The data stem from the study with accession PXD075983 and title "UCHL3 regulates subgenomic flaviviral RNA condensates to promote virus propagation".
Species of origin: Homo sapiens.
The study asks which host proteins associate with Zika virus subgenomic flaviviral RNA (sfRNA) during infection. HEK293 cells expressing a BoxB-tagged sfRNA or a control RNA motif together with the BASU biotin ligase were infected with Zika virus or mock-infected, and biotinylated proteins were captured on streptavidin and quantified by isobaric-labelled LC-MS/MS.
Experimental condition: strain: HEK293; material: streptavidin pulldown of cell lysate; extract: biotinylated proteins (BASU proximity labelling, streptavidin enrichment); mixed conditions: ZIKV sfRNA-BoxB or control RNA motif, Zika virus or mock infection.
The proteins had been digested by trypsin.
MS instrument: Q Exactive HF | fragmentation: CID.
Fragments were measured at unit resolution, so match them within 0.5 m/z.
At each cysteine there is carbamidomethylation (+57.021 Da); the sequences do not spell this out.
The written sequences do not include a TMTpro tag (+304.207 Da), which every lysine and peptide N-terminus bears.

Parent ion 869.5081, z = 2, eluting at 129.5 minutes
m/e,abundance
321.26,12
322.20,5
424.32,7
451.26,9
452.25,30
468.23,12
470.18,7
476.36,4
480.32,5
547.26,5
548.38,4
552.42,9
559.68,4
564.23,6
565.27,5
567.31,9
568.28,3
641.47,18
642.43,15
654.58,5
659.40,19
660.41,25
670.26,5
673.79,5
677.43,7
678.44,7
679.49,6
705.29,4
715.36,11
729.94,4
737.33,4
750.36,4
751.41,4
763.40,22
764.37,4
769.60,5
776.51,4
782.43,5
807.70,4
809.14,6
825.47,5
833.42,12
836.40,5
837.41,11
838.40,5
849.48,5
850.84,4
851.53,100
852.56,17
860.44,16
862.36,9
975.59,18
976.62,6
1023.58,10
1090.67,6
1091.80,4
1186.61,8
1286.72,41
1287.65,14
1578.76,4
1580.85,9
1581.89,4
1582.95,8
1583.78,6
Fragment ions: 451.26 y1 +K | 552.42 y2 +T | 715.36 y3 +Y | 862.36 y4 +F | 975.59 y5 +I | 1090.67 y6 +D | 1286.72 y8 +PV | 452.25 b1 +F | 763.40 b4 +PVD | 1023.58 b6 +IF | 1186.61 b7 +Y | 424.32 a1 | 860.44 precursor-H2O²⁺ | 764.37 b4+i | 976.62 y5+i | 1091.80 y6+i
Suggested sequence: FPVDIFYTK, almost certain
Monoisotopic mass: 1736.9998 Da
Error: +1.0 ppm
Explained intensity: 32%
Protein match: Pre-mRNA-splicing factor ATP-dependent RNA helicase DHX16 (DHX16, O60231)
Protein positions: 577-585